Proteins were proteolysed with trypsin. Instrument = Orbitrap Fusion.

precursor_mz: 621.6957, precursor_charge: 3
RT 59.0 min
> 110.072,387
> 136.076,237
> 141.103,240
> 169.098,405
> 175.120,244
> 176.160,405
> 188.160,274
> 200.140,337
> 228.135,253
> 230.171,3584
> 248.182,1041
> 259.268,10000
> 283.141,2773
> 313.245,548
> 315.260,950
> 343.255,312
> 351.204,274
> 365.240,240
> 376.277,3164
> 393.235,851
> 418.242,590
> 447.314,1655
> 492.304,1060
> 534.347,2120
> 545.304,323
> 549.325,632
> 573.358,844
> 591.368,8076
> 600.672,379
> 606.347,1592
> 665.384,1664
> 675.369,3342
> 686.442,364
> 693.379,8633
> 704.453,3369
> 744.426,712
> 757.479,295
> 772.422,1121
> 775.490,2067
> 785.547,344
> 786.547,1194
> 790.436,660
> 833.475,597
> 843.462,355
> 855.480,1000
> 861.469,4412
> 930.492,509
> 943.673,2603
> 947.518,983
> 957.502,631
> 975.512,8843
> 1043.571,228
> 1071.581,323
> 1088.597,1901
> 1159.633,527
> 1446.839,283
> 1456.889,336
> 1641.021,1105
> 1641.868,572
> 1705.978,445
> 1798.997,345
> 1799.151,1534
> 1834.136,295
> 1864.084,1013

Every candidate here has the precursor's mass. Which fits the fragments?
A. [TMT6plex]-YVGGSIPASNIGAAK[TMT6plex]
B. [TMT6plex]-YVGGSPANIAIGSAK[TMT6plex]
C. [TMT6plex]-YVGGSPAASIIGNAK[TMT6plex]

B

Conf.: secure
Interpreted peaks:
ion	m/z
imm Y	136.08
internal PA-CO	141.10
internal PA	169.10
internal NI-CO	200.14
internal NI	228.14
whole tag	230.17
internal PAN	283.14
a1	365.24
y1	376.28
b1	393.24
y2	447.31
b2	492.30
y3	534.35
b3	549.33
y4-H2O	573.36
y4	591.37
b4	606.35
a5	665.38
b5-H2O	675.37
y5-H2O	686.44
b5	693.38
y5	704.45
y6-H2O	757.48
b6-H2O	772.42
y6	775.49
b6	790.44
a7	833.48
b7-H2O	843.46
b7	861.47
a8	947.52
b8-H2O	957.50
b8	975.51
b9-NH3	1071.58
b9	1088.60
b10	1159.63